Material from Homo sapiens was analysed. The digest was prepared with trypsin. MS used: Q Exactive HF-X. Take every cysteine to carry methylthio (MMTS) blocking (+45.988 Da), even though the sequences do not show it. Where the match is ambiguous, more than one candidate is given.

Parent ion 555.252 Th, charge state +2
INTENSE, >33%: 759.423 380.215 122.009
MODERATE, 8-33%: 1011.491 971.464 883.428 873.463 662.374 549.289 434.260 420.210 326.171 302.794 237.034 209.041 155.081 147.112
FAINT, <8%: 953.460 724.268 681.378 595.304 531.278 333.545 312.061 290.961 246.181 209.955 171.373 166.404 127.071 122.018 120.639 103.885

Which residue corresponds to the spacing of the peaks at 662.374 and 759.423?
The gap is 97.049, which matches proline (P), residue mass 97.053.

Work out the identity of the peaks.
y1 147.112, y2 246.181, y4 434.260, y5 549.289, y6 662.374, y7 759.423, y7^2+ 380.215, y8 873.463, b2 237.034, y5-H2O 531.278, a1 122.009, a2 209.041, int PLD 326.171

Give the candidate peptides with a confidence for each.
* CSNPLDTSVK, probability 99%

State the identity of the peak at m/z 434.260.
m/z 434.260 corresponds to y4, i.e. the last 4 residues (TSVK), charge 1+.

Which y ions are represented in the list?
y1, y2, y4, y5, y6, y7 and y8.

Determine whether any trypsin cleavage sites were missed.
Zero missed sites.

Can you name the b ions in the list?
b2.